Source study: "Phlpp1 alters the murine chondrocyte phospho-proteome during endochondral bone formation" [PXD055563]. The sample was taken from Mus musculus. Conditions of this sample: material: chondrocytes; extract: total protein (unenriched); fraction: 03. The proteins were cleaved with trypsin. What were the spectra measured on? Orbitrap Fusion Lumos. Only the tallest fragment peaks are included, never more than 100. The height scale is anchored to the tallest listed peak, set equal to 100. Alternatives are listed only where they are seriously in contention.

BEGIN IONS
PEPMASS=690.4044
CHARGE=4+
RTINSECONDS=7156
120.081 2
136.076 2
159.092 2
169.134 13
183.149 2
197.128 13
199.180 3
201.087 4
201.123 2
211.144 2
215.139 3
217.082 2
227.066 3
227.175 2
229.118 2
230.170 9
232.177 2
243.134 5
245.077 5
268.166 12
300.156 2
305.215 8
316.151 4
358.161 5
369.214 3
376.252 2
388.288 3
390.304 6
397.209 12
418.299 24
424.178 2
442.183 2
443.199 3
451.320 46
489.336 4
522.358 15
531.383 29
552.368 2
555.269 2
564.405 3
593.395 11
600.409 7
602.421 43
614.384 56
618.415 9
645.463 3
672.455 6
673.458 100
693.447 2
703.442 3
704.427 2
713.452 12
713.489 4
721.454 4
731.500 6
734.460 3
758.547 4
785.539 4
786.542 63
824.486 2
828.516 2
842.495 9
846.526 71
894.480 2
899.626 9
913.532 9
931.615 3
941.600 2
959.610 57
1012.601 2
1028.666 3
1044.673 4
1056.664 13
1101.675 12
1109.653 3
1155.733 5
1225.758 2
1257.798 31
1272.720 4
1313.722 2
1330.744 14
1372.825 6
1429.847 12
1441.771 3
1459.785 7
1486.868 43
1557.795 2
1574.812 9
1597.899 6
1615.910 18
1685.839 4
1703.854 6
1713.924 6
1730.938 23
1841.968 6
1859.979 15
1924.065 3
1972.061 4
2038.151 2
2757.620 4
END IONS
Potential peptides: {"[+304.2071]-LLAALLEDEGGN[+0.9840]GRPLLQAAK[+304.2071]": 0.99}
Modified residues: a TMTpro tag on the N-terminus, deamidation on N12 and a TMTpro tag on K21
Formula: C110[13C]14H210N28[15N]4O37
Calculated mass: 2757.5886 Da
Precursor mass error: -0.0 ppm
Bonds covered: 17 of 20
Stretches of unproven order: G13-R14, P15-L17
Explained peaks:
183.149  internal PL-CO
199.180  internal LL-CO
211.144  internal PL
215.139  internal LE-CO
217.082  internal ED-CO
227.066  internal ED-H2O
227.175  internal LL
243.134  internal LE
245.077  internal ED
305.215  cleaved tag
358.161  internal LED
390.304  a1
418.299  b1
451.320  y1
522.358  y2
531.383  b2
593.395  y3
602.421  b3
645.463  a4
673.458  b4
703.442  y4-H2O
704.427  y4-NH3
721.454  y4
758.547  a5
786.542  b5
899.626  b6
1028.666  b7
1044.673  y7
1257.798  y9
1372.825  y10
1429.847  y11
1486.868  y12
1597.899  y13-H2O
1615.910  y13
1713.924  y14-NH3
1730.938  y14
1841.968  y15-H2O
1859.979  y15
2038.151  b17